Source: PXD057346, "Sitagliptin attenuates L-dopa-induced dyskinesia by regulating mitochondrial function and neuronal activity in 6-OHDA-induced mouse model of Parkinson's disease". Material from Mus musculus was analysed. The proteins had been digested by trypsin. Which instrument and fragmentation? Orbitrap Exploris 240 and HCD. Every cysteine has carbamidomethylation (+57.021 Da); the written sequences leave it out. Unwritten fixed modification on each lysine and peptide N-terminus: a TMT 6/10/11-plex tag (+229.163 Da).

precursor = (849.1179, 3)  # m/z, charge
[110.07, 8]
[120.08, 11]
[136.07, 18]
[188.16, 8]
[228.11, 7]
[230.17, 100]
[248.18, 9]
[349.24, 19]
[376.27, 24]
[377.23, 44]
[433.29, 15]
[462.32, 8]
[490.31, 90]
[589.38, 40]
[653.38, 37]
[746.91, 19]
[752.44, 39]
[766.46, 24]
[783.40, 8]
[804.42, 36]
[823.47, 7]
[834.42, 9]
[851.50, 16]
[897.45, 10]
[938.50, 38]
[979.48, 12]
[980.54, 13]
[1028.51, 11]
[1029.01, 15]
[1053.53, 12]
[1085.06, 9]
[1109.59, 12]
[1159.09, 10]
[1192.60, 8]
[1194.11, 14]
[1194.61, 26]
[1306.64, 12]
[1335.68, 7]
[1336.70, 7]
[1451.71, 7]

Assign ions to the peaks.
376.27 y1; 433.29 y2; 490.31 y3; 589.38 y4; 752.44 y5; 851.50 y6; 980.54 y7; 1109.59 y8; 1336.70 y10; 746.91 y11^2+; 804.42 y12^2+; 1028.51 y16^2+; 1085.06 y17^2+; 377.23 b1; 653.38 b3; 766.46 b4; 823.47 b5; 938.50 b6; 1053.53 b7; 783.40 b11^2+; 897.45 b13^2+; 1192.60 b8-NH3; 1306.64 b9-NH3; 349.24 a1; 462.32 a2; 120.08 imm F; 136.07 imm Y; 230.17 whole tag; 1029.01 y16^2+ iso1

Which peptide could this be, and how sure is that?
1. FLYLGDDRNIEEVYVGGK	99%

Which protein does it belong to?
Guanine deaminase (Gda, Q9R111), residues 428 to 445.

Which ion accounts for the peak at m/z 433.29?
That peak, m/z 433.29, is y2: the last 2 residues (GK), charge 1+.

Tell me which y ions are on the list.
y1, y2, y3, y4, y5, y6, y7, y8, y10, y11, y12, y16 and y17.

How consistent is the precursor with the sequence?
Against the calculated m/z of 849.1283, the error is -12.2 ppm.